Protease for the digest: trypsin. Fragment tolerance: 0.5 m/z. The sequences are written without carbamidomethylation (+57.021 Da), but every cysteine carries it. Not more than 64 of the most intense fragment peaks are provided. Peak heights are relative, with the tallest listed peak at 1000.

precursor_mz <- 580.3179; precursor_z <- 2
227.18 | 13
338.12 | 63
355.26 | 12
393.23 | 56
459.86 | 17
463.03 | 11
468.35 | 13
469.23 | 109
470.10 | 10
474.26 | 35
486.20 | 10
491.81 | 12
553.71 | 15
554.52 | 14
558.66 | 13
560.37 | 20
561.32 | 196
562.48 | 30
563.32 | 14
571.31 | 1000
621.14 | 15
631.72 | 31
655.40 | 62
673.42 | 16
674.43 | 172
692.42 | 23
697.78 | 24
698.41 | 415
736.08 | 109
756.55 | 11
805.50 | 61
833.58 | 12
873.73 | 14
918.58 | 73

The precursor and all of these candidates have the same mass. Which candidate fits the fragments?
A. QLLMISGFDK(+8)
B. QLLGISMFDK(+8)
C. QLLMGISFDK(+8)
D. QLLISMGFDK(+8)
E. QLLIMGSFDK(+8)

A fits best. How many b and y ions does each candidate match? 9 for A, 4 for B, 7 for C, 7 for D and 7 for E.

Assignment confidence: firm, 99%
Fragment assignments: [(474.26, "y4"), (561.32, "y5"), (674.43, "y6"), (805.50, "y7"), (918.58, "y8"), (469.23, "b4-NH3"), (571.31, "precursor-H2O(2+)"), (470.10, "b4-NH3 13C"), (562.48, "y5 13C")]